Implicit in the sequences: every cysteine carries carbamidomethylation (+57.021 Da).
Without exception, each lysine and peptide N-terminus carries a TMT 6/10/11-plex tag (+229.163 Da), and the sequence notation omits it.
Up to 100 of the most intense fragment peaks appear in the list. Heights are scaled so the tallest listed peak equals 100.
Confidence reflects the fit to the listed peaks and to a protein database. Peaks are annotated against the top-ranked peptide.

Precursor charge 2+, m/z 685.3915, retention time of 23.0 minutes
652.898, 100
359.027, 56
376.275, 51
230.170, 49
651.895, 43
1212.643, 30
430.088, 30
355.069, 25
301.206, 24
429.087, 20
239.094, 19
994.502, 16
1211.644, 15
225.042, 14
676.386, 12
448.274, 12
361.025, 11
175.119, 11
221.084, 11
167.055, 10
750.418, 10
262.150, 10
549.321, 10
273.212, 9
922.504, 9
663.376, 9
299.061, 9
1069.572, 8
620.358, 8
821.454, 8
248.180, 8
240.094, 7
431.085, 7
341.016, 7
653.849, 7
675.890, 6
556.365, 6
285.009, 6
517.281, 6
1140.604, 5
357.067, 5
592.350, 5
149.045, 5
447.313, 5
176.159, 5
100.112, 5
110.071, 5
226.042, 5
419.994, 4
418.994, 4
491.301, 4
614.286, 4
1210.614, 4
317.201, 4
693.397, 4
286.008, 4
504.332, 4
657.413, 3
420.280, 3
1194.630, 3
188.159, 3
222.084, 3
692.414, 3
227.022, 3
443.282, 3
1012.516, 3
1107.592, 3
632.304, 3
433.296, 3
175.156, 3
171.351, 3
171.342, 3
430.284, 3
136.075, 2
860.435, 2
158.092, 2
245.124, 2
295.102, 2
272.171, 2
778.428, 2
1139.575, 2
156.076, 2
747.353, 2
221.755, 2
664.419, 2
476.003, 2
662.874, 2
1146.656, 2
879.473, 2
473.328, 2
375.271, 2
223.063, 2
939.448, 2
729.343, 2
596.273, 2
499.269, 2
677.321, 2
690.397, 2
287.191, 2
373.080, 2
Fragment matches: y1 +K at 376.275, y2 +D at 491.301, y3 +T at 592.350, y4 +T at 693.397, y5 +G at 750.418, y6 +A at 821.454, y7 +T at 922.504, y8 +F at 1069.572, b1 +A at 301.206, b2 +F at 448.274, b3 +T at 549.321, b4 +A at 620.358, b6 +GT at 778.428, b7 +T at 879.473, b8 +D at 994.502, a1 at 273.212, a2 at 420.280, precursor-H2O++ at 676.386, cleaved tag at 230.170
Candidate peptides:
1. AFTAGTTDK - 0.99
Modified residues: only the fixed ones | Molecular formula: C55[13C]8H102N12[15N]2O19 | Precursor mass error: +2.2 ppm | Backbone bonds with an ion: 8 of 8 | Precursor neutral mass: 1368.768 Da
Probable co-eluting peptide: SLYVTANESR, charge 2, m/z 684.87; its peaks: y1 at 175.119, y2 at 262.150, b2 at 430.284, y6 at 677.321, b4 at 692.414, y8 at 939.448, b8 at 1107.592

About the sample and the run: Sample origin: Oceanidesulfovibrio marinus. The sample: run type: fraction series; strain: CS1; material: cells. Enzymatic digestion was performed using trypsin. Peptides were fragmented with HCD and the spectra were recorded on Q Exactive Plus.